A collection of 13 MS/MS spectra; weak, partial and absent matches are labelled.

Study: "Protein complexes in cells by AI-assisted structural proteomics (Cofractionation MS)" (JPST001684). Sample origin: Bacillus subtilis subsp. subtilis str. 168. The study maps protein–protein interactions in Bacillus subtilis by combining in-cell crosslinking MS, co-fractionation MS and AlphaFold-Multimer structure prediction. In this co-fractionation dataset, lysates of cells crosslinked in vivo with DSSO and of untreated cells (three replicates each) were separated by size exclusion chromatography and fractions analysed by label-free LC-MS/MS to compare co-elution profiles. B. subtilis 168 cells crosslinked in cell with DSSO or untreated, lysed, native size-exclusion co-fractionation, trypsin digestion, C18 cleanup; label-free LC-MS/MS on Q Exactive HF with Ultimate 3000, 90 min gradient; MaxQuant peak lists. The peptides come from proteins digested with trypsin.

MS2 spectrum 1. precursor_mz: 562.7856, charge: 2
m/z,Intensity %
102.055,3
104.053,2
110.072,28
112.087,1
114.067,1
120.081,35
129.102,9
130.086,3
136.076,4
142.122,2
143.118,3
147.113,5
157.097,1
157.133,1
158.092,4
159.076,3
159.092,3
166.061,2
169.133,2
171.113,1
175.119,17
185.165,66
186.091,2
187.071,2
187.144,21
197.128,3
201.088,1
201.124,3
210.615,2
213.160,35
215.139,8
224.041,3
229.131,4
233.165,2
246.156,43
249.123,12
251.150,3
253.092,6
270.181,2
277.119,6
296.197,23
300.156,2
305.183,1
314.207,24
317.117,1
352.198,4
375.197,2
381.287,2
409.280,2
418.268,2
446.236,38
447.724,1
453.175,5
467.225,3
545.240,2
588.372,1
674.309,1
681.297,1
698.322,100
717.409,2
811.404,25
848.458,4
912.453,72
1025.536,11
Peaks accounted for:
m/z 147.113: y1
m/z 305.183: y3
m/z 418.268: y4
m/z 588.372: y6
m/z 717.409: y7
m/z 848.458: y8
m/z 277.119: b2
m/z 129.102: y1-H2O
m/z 130.086: y1-NH3
m/z 249.123: a2
m/z 102.055: immonium E
m/z 104.053: immonium M
m/z 120.081: immonium F
Best match: FEMEAVLASK, 90%
Mods: none | Protein match: Putative peroxiredoxin YkuU (ykuU, O34564)

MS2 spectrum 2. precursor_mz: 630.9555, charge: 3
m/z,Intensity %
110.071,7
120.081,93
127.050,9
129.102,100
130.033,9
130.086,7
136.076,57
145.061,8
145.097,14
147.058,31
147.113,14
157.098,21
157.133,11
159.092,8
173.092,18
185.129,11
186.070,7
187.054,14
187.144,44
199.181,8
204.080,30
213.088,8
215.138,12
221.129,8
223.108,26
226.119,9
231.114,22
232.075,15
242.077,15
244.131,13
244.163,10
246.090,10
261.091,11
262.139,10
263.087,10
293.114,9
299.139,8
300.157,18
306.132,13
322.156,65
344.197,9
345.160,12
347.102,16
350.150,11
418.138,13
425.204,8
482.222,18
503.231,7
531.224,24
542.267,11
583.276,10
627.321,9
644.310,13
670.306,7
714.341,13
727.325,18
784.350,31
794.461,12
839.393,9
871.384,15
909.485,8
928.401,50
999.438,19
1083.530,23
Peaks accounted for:
m/z 147.113: y1
m/z 262.139: y2
m/z 425.204: y3
m/z 482.222: y4
m/z 583.276: y5
m/z 670.306: y6
m/z 727.325: y7
m/z 784.350: y8
m/z 871.384: y9
m/z 928.401: y10
m/z 999.438: y11
m/z 232.075: b2
m/z 347.102: b3
m/z 418.138: b4
m/z 531.224: b5
m/z 644.310: b6
m/z 129.102: y1-H2O
m/z 130.086: y1-NH3
m/z 244.131: y2-H2O
m/z 204.080: a2
m/z 503.231: a5
m/z 127.050: int. GS-H2O
m/z 145.061: int. GS
m/z 145.097: int. TA-CO
m/z 157.133: int. AI-CO
m/z 173.092: int. TA
m/z 185.129: int. AI
m/z 300.157: int. DAI
m/z 120.081: immonium F
m/z 136.076: immonium Y
Best match: GC[+71.0371]DAIIFTAGSGGSTGYDK, 90%
Protein match: Uncharacterized sugar epimerase YhfK (yhfK, O07609)

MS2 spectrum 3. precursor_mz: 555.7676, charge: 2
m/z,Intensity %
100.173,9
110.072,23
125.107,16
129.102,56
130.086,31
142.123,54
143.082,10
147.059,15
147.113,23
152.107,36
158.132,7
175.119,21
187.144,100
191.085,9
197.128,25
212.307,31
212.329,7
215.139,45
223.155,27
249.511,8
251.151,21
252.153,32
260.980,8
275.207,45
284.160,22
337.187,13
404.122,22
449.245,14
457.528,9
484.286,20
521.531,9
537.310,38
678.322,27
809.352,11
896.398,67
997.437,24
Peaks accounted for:
m/z 147.113: y1
m/z 275.207: y2
m/z 678.322: y5
m/z 896.398: y7
m/z 997.437: y8
m/z 215.139: b2
m/z 129.102: y1-H2O
m/z 130.086: y1-NH3
m/z 197.128: b2-H2O
m/z 284.160: b3-H2O
m/z 187.144: a2
m/z 404.122: int. C[+71.0371]ND
Best match: LTSMC[+71.0371]NDKK, 90%
Protein match: GTP cyclohydrolase 1 type 2 homolog (yqfO, P54472)

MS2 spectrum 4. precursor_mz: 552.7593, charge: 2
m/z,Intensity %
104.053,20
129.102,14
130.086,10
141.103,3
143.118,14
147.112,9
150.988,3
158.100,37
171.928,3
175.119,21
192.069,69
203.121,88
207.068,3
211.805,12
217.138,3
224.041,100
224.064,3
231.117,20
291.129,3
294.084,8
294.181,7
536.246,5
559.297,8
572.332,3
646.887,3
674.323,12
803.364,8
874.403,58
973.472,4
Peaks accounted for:
m/z 175.119: y1
m/z 559.297: y5
m/z 674.323: y6
m/z 803.364: y7
m/z 874.403: y8
m/z 973.472: y9
m/z 231.117: b2
m/z 203.121: a2
m/z 104.053: immonium M
Best match: MVAEDNNGVR, 99%
Mods: none | Protein match: DNA polymerase III subunit tau (dnaX, P09122)

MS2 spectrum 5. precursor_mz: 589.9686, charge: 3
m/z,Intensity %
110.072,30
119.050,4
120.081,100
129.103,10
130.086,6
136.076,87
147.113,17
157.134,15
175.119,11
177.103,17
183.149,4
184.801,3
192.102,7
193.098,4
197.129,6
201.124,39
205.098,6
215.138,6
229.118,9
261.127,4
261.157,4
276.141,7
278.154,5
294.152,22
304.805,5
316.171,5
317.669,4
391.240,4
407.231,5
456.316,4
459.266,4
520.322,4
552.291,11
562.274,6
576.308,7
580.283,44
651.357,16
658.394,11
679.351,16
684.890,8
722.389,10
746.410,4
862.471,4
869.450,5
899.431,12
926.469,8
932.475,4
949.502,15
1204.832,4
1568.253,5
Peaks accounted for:
m/z 147.113: y1
m/z 278.154: y2
m/z 391.240: y3
m/z 651.357: y5
m/z 722.389: y6
m/z 869.450: y7
m/z 926.469: y8
m/z 294.152: b3
m/z 580.283: b6
m/z 679.351: b7
m/z 899.431: b9
m/z 130.086: y1-NH3
m/z 261.127: y2-NH3
m/z 317.669: y5-NH3++
m/z 658.394: y6-CH4SO
m/z 276.141: b3-H2O
m/z 562.274: b6-H2O
m/z 129.103: a2
m/z 552.291: a6
m/z 177.103: int. GF-CO
m/z 205.098: int. GF
m/z 110.072: immonium H
m/z 120.081: immonium F
m/z 136.076: immonium Y
Best match: GVHTNAVYGFAM(ox)ILMK, 75%; else GVHTNAVYGFAMILM(ox)K, 25%
Protein match: DNA polymerase I (polA, O34996)

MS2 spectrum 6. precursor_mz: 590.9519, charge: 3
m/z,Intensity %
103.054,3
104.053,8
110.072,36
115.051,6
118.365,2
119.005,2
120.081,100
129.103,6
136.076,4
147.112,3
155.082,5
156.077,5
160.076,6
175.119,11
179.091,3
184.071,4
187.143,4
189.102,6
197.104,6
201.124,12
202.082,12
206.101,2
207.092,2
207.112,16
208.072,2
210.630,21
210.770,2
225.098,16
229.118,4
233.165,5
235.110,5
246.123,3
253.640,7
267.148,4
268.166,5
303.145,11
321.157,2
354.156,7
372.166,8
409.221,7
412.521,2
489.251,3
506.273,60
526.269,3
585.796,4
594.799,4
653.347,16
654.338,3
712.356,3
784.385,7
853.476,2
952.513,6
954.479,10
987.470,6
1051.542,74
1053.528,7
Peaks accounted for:
m/z 175.119: y1
m/z 409.221: y3
m/z 506.273: y4
m/z 253.640: y4++
m/z 653.347: y5
m/z 784.385: y6
m/z 954.479: y8
m/z 1051.542: y9
m/z 526.269: y9++
m/z 594.799: y10++
m/z 115.051: b2
m/z 202.082: b3
m/z 987.470: b10
m/z 489.251: y4-NH3
m/z 585.796: y10-H2O++
m/z 184.071: b3-H2O
m/z 155.082: int. PG
m/z 197.104: int. SH-CO
m/z 207.112: int. SF-CO
m/z 225.098: int. SH
m/z 235.110: int. SF
m/z 268.166: int. PGL
m/z 354.156: int. FSH-H2O
m/z 372.166: int. FSH
m/z 104.053: immonium M
m/z 110.072: immonium H
m/z 120.081: immonium F
Best match: GGSFFSHPGLMFPSFR, 99%
Mods: none | Protein match: Uncharacterized protein YfmG (yfmG, O34722)

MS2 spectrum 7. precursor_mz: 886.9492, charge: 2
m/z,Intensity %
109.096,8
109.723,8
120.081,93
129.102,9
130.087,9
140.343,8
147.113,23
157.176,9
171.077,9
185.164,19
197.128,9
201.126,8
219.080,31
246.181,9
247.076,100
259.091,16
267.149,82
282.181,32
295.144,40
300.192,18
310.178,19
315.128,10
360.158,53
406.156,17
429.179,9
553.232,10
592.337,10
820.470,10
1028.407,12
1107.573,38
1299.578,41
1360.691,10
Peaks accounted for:
m/z 147.113: y1
m/z 246.181: y2
m/z 592.337: y5
m/z 820.470: y7
m/z 1107.573: y9
m/z 295.144: b2
m/z 553.232: b4
m/z 129.102: y1-H2O
m/z 130.087: y1-NH3
m/z 267.149: a2
m/z 259.091: int. EE
m/z 315.128: int. DQA
m/z 120.081: immonium F
Best match: FFEEIC[+71.0371]LLDQAFVK, 90%
Protein match: Elongation factor Ts (tsf, P80700)

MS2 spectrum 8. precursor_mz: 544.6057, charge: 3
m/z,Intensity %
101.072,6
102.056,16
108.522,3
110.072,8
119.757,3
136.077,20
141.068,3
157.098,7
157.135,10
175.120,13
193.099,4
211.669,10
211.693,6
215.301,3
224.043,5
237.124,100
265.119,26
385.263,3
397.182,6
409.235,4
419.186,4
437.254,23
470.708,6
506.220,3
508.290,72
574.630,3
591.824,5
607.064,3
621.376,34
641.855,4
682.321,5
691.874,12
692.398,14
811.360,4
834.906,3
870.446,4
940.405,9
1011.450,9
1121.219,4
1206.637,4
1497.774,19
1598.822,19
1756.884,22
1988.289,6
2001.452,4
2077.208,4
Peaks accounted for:
m/z 175.120: y1
m/z 437.254: y3
m/z 508.290: y4
m/z 621.376: y5
m/z 397.182: b4
m/z 682.321: b7
m/z 811.360: b8
m/z 940.405: b9
m/z 470.708: b9++
m/z 1011.450: b10
m/z 506.220: b10++
m/z 141.068: b2-H2O
m/z 102.056: immonium E
m/z 110.072: immonium H
m/z 136.077: immonium Y
Best match: GTHTLDGEEALAYVR, 99%
Mods: none | Protein match: Polyisoprenyl-teichoic acid--peptidoglycan teichoic acid transferase TagT (tagT, Q7WY78)

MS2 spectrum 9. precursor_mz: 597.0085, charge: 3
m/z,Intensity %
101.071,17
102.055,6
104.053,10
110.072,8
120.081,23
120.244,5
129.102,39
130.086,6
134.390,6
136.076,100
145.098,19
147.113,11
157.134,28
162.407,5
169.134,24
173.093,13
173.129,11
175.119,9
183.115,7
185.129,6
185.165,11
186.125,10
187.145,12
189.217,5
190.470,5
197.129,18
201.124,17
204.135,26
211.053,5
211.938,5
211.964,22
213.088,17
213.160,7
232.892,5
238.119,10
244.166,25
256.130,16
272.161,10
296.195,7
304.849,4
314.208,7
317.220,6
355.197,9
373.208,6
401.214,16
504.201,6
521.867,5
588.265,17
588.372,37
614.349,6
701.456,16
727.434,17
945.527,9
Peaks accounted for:
m/z 147.113: y1
m/z 204.135: y2
m/z 317.220: y3
m/z 588.372: y6
m/z 701.456: y7
m/z 173.093: b2
m/z 373.208: b4
m/z 129.102: y1-H2O
m/z 130.086: y1-NH3
m/z 186.125: y2-H2O
m/z 256.130: b3-H2O
m/z 355.197: b4-H2O
m/z 145.098: a2
m/z 272.161: int. SLA
m/z 314.208: int. TVI
m/z 101.071: immonium Q
m/z 136.076: immonium Y
Best match: ATTVIVPDYQLSLAIGK, 90%
Mods: none | Protein match: Transcription termination/antitermination protein NusA (nusA, P32727)

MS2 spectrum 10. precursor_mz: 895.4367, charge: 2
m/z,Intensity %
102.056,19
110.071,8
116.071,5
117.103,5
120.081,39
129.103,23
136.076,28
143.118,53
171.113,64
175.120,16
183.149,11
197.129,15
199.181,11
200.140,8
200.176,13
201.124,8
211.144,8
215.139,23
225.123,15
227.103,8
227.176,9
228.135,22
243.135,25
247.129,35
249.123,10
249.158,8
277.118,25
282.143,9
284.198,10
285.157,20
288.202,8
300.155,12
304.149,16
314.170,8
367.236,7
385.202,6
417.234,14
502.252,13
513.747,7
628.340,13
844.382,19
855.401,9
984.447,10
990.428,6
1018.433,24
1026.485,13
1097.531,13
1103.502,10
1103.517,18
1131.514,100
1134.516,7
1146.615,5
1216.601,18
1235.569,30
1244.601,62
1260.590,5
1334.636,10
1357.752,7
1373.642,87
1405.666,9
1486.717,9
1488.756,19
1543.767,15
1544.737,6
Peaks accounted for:
m/z 247.129: y2
m/z 304.149: y3
m/z 417.234: y4
m/z 277.118: b2
m/z 844.382: b7
m/z 1018.433: b8
m/z 1131.514: b9
m/z 1244.601: b10
m/z 1373.642: b11
m/z 1486.717: b12
m/z 249.123: a2
m/z 990.428: a8
m/z 1103.517: a9
m/z 1216.601: a10
m/z 282.143: int. EIG-H2O
m/z 284.198: int. IGL
m/z 300.155: int. EIG
m/z 102.056: immonium E
m/z 110.071: immonium H
m/z 120.081: immonium F
Best match: FEITSHEC[+71.0371]LIEIGLD, 90%
Protein match: Sporulation initiation phosphotransferase B (spo0B, P06535)

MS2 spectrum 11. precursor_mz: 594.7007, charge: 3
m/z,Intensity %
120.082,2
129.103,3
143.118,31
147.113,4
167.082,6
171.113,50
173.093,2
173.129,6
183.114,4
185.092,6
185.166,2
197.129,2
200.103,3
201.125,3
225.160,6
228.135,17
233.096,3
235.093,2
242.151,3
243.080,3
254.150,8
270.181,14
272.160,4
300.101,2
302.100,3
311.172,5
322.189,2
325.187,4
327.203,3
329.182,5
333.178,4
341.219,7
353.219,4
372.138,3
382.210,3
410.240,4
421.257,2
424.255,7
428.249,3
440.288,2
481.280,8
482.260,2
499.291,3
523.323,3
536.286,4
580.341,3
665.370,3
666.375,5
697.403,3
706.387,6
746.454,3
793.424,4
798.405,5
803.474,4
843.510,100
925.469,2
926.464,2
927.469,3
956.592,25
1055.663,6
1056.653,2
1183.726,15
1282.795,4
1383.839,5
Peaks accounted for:
m/z 1056.653: y10
m/z 228.135: b2
m/z 327.203: b3
m/z 580.341: b6-H2O
Best match: INVGTLKGITIEGVVIR, 60%

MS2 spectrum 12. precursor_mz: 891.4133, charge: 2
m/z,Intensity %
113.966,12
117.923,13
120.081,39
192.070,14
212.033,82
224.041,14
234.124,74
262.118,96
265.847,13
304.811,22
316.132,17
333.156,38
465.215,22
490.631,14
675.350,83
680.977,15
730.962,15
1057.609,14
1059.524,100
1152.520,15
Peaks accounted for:
m/z 465.215: y4
m/z 675.350: y6
m/z 1059.524: y9
m/z 262.118: b2
m/z 333.156: b3
m/z 316.132: b3-NH3
m/z 234.124: a2
m/z 120.081: immonium F
Best match: NFASSDTPLC[+71.0371]PLC[+71.0371]GSK, 90%
Protein match: Uncharacterized protein YdjO (ydjO, O34759)

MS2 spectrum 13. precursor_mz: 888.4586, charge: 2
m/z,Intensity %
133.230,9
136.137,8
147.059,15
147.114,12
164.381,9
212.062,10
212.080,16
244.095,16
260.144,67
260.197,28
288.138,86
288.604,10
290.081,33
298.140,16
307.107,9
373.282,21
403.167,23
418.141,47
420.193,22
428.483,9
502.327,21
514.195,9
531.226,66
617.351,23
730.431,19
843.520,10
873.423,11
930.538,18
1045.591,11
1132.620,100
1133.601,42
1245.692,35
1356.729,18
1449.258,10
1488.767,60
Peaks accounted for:
m/z 147.114: y1
m/z 260.197: y2
m/z 373.282: y3
m/z 502.327: y4
m/z 617.351: y5
m/z 730.431: y6
m/z 843.520: y7
m/z 930.538: y8
m/z 1045.591: y9
m/z 1132.620: y10
m/z 1245.692: y11
m/z 1488.767: y13
m/z 288.138: b2
m/z 403.167: b3
m/z 531.226: b4
m/z 1356.729: y12-NH3
m/z 514.195: b4-NH3
m/z 260.144: a2
m/z 244.095: int. DQ
m/z 290.081: int. C[+71.0371]D
m/z 418.141: int. C[+71.0371]DQ
Best match: IC[+71.0371]DQISDSILDEILK, 90%
Protein match: S-adenosylmethionine synthase (metK, P54419)